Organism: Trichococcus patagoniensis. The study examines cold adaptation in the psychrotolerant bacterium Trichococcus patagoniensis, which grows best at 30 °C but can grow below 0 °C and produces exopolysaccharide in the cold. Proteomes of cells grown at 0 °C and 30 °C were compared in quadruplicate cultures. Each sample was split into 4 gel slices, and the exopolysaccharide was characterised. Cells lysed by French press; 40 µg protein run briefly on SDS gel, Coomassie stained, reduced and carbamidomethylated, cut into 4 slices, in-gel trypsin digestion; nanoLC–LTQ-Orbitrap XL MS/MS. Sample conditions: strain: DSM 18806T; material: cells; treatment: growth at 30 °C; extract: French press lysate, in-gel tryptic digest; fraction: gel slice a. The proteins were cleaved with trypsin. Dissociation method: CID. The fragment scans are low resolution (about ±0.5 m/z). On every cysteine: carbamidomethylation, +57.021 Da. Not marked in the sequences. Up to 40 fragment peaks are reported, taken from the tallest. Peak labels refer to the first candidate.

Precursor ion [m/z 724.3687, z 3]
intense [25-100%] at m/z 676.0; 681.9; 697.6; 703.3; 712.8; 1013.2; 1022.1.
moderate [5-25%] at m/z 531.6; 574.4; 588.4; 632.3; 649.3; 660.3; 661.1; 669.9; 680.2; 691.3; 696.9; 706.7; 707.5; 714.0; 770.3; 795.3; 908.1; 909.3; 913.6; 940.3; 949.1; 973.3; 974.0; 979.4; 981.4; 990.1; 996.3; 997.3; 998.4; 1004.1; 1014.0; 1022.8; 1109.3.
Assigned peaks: b9++ at 531.6 | b10++ at 588.4 | y6 at 632.3 | y17+++ at 649.3 | y18+++ at 681.9 | b13++ at 770.3 | y7 at 795.3 | y16++ at 908.1 | y8 at 909.3 | b16++ at 913.6 | b17++ at 949.1 | y17++ at 973.3 | y9-NH3 at 979.4 | y9 at 996.3 | y9 13C at 997.3 | b18++ at 1013.2 | y18++ at 1022.1 | y10 at 1109.3
Top hit: KPMM[Oxidation]TAKEEISNYTGKAQK, more likely than not, 70% / KPM[Oxidation]MTAKEEISNYTGKAQK, less likely, 25%
Same sequence; the site is what is uncertain.
Protein: Aldehyde-alcohol dehydrogenase (C8U37_1337, A0A2T5I843); Protein positions: 12-30; Species: Trichococcus patagoniensis